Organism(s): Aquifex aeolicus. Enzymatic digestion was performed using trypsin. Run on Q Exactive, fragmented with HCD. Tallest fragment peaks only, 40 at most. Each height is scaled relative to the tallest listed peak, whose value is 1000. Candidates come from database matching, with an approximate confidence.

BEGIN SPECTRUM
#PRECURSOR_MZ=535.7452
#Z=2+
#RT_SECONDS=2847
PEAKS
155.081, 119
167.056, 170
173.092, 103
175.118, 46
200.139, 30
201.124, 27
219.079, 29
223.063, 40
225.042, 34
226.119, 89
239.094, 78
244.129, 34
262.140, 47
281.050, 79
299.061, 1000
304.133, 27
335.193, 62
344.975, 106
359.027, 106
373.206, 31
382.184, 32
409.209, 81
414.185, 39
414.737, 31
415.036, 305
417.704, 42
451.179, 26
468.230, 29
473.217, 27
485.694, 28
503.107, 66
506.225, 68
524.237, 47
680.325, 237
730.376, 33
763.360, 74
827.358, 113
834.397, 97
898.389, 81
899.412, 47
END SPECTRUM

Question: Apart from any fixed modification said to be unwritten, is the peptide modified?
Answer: Yep: oxidation on M4.

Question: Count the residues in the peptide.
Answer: 10 amino acid residues.

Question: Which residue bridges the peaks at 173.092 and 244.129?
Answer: A difference of 71.037 is observed; it matches alanine (A), residue mass 71.037.

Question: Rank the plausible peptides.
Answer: ATAM[+15.9949]GVDFDK, 99%

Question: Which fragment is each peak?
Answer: {"b2-H2O": 155.081, "b2": 173.092, "b3-H2O": 226.119, "b3": 244.129, "y2": 262.140, "M[+15.9949]GV internal": 304.133, "y7-CH4SO++": 382.184, "y3": 409.209, "y7++": 414.185, "y4-H2O": 506.225, "y4": 524.237, "y6": 680.325, "y7-CH4SO": 763.360, "y7": 827.358, "y8-CH4SO": 834.397}

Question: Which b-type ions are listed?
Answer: b2 and b3.

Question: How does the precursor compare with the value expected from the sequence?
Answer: The calculated m/z equals 535.7448; accordingly, the error equals +0.8 ppm.

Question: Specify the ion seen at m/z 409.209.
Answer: Identity of m/z 409.209: y3 - the last 3 residues (FDK), charge 1+.

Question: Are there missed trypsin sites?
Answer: Count: 0.